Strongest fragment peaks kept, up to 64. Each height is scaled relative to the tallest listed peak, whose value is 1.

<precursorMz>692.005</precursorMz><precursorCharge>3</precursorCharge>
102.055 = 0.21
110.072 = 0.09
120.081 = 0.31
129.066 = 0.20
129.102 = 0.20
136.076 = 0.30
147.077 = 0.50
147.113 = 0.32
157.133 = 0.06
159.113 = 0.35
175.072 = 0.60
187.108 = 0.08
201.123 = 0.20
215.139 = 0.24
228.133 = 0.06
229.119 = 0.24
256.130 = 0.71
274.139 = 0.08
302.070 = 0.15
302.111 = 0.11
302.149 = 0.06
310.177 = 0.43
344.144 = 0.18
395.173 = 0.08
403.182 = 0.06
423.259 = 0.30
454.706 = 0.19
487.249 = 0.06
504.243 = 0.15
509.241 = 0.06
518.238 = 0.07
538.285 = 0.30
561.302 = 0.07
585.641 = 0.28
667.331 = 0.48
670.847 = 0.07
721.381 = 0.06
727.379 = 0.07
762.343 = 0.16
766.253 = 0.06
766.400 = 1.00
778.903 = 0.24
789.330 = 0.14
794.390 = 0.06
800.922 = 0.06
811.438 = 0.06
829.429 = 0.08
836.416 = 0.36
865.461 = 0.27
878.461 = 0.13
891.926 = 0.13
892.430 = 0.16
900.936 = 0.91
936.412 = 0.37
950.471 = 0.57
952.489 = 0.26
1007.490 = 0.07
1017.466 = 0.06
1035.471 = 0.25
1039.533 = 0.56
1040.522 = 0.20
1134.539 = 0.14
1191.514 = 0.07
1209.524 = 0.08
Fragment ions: 147.113 [y1 +K], 310.177 [y2 +Y], 423.259 [y3 +L], 538.285 [y4 +D], 667.331 [y5 +E], 766.400 [y6 +V], 865.461 [y7 +V], 952.489 [y8 +S], 1039.533 [y9 +S], 721.381 [y12++ +RFV], 778.903 [y13++ +D], 836.416 [y14++ +D], 900.936 [y15++ +E], 950.471 [y16++ +V], 175.072 [b2 +SS], 274.139 [b3 +V], 403.182 [b4 +E], 789.330 [b7 +DDR], 395.173 [b7++], 936.412 [b8 +F], 1035.471 [b9 +V], 518.238 [b9++], 1209.524 [b11 +SS], 129.102 [y1-H2O], 891.926 [y15-H2O++], 892.430 [y15-NH3++], 256.130 [b3-H2O], 1017.466 [b9-H2O], 509.241 [b9-H2O++], 1191.514 [b11-H2O], 147.077 [a2], 159.113 [int SV-CO], 187.108 [int SV], 201.123 [int VE-CO], 229.119 [int VE], 344.144 [int VED], 102.055 [immonium E], 120.081 [immonium F], 136.076 [immonium Y]
Ranking: {"SSVEDDRFVSSVVEDLYK": "confident, 99%"}
Elemental formula: C90H140N22O34
Matched intensity: 80%
Order not fixed by the main ion series: none

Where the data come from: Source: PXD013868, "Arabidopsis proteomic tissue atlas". This sample is of Arabidopsis thaliana origin. Recorded for this sample: strain: Columbia-0; genotype: wild type. Proteins were digested with trypsin. The measurements used Q Exactive HF as the mass spectrometer and HCD for fragmentation.